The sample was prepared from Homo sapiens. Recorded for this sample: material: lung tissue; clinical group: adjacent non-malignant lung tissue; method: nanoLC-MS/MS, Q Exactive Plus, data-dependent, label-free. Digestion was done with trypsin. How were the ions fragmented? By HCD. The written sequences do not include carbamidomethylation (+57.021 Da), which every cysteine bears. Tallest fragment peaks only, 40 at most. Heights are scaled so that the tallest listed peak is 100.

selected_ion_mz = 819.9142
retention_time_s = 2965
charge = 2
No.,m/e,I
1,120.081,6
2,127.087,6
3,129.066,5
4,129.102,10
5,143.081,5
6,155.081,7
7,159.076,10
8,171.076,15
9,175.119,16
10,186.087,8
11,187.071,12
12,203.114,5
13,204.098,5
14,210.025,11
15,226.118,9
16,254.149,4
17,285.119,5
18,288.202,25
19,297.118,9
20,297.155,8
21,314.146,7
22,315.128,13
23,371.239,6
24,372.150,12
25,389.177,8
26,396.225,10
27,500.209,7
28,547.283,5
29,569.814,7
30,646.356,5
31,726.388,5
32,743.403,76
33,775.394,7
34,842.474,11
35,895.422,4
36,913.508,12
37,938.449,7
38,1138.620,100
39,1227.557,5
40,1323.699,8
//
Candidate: DAQGQPQAVPVSGDLR via the M+1 peak
Match confidence: fairly high
Modified residues: none; Chemical formula: C68H112N22O25; Theoretical neutral mass: 1636.8169 Da; Explained intensity: 76%; From protein: Tenascin-X (TNXB, P22105); Species: Homo sapiens; Precursor neutral mass: 1637.814 Da (M+1 peak); Order not fixed by the main ion series: D1-A2, P6-Q7, S12-D14
Peak assignments: 175.119 (y1), 288.202 (y2), 547.283 (y5), 646.356 (y6), 743.403 (y7), 842.474 (y8), 913.508 (y9), 1138.620 (y11), 569.814 (y11++), 1323.699 (y13), 726.388 (y14++), 187.071 (b2), 315.128 (b3), 372.150 (b4), 500.209 (b5), 895.422 (b9), 297.118 (b3-H2O), 159.076 (a2), 186.087 (int(QG)), 226.118 (int(QP)), 297.155 (int(PQA)), 314.146 (int(QGQ)), 396.225 (int(PQAV))